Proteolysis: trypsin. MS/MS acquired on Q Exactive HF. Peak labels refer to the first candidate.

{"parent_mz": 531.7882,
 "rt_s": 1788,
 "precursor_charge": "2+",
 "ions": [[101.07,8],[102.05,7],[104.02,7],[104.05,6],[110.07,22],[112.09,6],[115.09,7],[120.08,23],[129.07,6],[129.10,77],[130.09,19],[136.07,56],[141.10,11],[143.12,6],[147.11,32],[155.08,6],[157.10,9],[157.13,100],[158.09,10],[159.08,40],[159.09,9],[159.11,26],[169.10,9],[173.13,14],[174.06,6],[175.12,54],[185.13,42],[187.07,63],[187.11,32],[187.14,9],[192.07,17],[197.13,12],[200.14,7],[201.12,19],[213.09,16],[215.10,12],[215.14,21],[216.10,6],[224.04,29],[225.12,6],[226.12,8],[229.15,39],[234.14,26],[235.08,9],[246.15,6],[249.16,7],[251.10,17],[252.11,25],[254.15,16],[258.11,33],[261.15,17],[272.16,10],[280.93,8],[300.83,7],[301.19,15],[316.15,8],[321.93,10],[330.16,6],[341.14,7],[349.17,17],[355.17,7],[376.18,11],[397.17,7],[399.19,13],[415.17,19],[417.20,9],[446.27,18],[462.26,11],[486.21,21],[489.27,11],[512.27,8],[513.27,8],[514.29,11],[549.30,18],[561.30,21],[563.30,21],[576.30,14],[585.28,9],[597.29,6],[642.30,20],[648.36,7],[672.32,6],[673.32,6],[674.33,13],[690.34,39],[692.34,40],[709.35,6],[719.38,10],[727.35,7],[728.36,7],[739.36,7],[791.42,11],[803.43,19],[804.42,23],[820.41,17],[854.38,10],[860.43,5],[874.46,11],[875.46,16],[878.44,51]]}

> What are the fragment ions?
y1 +K (147.11); y2 +S (234.14); y3 +D (349.17); y5 +TI (563.30); y6 +E (692.34); y7 +V (791.42); y8 +S (878.44); b2 +AL (185.13); b3 +S (272.16); y1-H2O (129.10); y1-NH3 (130.09); y6-H2O (674.33); y8-H2O (860.43); b3-H2O (254.15); a2 (157.13); internal SVE (316.15); internal VET (330.16); internal SVET (417.20); imm E (102.05)

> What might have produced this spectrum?
* ALSVETIDSK | confident